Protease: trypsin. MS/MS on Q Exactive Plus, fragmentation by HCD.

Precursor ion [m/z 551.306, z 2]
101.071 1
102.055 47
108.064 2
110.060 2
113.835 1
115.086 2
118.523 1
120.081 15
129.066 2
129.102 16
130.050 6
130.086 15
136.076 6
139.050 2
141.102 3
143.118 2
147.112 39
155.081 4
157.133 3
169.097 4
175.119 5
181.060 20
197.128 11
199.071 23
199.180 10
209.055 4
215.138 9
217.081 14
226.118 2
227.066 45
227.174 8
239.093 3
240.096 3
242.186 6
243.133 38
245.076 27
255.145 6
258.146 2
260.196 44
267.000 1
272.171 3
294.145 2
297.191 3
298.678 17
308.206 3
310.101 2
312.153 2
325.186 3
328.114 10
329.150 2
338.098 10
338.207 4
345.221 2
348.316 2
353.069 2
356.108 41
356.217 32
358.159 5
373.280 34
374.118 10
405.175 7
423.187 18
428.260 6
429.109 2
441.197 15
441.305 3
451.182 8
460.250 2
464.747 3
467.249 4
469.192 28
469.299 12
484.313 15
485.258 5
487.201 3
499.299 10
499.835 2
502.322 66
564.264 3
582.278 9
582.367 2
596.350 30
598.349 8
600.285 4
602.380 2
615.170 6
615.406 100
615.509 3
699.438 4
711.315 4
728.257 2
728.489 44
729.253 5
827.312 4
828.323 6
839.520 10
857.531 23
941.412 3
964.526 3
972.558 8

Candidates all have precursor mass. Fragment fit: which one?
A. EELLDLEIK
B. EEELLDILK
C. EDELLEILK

EDELLEILK, option C. Matching b and y ions: 6 for A, 4 for B and 13 for C.

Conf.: near certain
Labelled peaks:
y5: 615.406
y4: 502.322
a1: 102.055
b2-H2O: 227.066
y2: 260.196
y6: 728.489
b3-H2O: 356.108
y1: 147.112
int. EL: 243.133
y3: 373.280
int. ELL: 356.217
b4-H2O: 469.192
b2: 245.076
y7: 857.531
y1-H2O: 129.102
y1-NH3: 130.086
y4-H2O: 484.313
a2: 217.081
int. LLEI: 469.299
y7-H2O: 839.520
b3: 374.118
int. LL-CO: 199.180
b5-H2O: 582.278
int. EL-CO: 215.138
int. LL: 227.174
y8: 972.558
y2-H2O: 242.186
int. DEL: 358.159
int. ELLE: 485.258
int. ELL-H2O: 338.207
b6-H2O: 711.315
b5: 600.285
y5(2+): 308.206
b4: 487.201